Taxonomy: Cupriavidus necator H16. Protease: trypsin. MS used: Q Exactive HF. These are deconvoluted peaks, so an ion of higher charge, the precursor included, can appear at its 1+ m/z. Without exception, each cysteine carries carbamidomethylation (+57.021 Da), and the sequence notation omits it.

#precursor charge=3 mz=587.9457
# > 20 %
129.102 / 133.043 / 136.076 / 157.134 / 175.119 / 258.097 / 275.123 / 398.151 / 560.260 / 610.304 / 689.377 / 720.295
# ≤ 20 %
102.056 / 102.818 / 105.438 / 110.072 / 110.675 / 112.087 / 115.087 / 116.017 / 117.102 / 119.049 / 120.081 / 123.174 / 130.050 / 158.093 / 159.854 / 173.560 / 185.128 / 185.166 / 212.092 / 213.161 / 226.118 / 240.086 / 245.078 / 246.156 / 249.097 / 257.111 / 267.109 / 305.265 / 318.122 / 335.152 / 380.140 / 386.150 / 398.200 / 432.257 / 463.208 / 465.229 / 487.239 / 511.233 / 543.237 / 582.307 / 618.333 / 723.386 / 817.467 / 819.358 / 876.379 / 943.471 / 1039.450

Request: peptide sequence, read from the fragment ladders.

Since the precursor at m/z 587.9457 has charge 3+, its neutral mass is 1760.815 Da.

y series | from C-terminus | start H2O + H+ (19.018):
y1 175.119: +156.101 = R
y2 335.152: +160.033 = C(+57.02)
y3 463.208: +128.056 = Q
y4 560.260: +97.052 = P
y5 720.295: +160.035 = C(+57.02)
y6 819.358: +99.063 = V
y7 876.379: +57.021 = G
y8 1039.450: +163.071 = Y
End of the y ladder to MH+: 722.37 = residues not identified by this step

b ions read from the N-terminal end; the starting point is a proton (1.007):
b2 267.109: +266.102 = a gap, perhaps E + H
b3 398.151: +131.042 = M
b4 511.233: +113.082 = L/I
b5 610.304: +99.071 = V
b6 723.386: +113.082 = L/I
b8 943.471: +220.085 = a gap, perhaps G + Y

Reading, N- to C-terminus: [gap 266.102]MLVLYGVCPQCR (unresolved stretches are given as masses). Any L could be I.

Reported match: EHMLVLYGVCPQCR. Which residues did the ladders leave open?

Gap 266.102 -> EH (266.102)
Peptide mass: 1760.816 Da (calculated).

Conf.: 99%
Matched peaks: a1+ 102.056, imm(H) 110.072, imm(R-NH3) 112.087, imm(C(cam)) 133.043, imm(Y) 136.076, y1-NH3+ 158.093, y1+ 175.119, LV-CO internal 185.166, LV internal 213.161, PQ internal 226.118, b2-H2O+ 249.097, b2+ 267.109, y2-NH3+ 318.122, y2+ 335.152, b3-H2O+ 380.140, CPQ internal 386.150, b3+ 398.151, y3+ 463.208, b4+ 511.233, y4-NH3+ 543.237, y4+ 560.260, a5+ 582.307, b5+ 610.304, y5+ 720.295, b6+ 723.386, y6+ 819.358, y7+ 876.379, b8+ 943.471, y8+ 1039.450